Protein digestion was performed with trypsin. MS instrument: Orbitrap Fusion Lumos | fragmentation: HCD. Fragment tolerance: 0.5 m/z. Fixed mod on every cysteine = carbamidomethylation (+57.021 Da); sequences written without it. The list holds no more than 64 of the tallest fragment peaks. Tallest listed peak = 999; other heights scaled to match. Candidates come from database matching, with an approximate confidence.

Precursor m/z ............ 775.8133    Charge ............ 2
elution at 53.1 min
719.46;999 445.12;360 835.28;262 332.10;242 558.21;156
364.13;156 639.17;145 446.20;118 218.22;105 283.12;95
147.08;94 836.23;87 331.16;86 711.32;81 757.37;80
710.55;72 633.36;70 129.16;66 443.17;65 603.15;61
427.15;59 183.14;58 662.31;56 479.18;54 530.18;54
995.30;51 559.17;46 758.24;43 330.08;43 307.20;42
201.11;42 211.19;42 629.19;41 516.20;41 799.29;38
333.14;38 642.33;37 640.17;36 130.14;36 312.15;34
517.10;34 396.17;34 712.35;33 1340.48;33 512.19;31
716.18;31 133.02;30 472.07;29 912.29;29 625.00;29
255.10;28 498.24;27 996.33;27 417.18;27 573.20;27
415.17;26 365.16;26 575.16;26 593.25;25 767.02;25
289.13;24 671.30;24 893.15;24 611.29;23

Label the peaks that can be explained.
y1-H2O	129.16
y1	147.08
a2	183.14
b2	211.19
y2-H2O	289.13
y2	307.20
y3	364.13
y3 M+1	365.16
b4	396.17
y4	479.18
y8²⁺	498.24
y5	639.17
y5 M+1	640.17
y10²⁺	642.33
b6	716.18
y12²⁺	719.46
y7	835.28
y7 M+1	836.23
b8	912.29
y8	995.30
y8 M+1	996.33
y11	1340.48

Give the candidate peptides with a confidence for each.
IPGQCCPVCDGCK
Reliability: high, 99%

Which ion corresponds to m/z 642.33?
Peak at m/z 642.33, assigned y10²⁺: the last 10 residues (QCCPVCDGCK), charge 2+.

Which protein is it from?
Kielin/chordin-like protein (Kcp, Q3U492), residues 361 to 373.

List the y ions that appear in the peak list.
y1, y2, y3, y4, y5, y7, y8, y10, y11 and y12.

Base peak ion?
m/z: 719.46 | Ion: y12²⁺ | Description: the last 12 residues (PGQCCPVCDGCK), charge 2+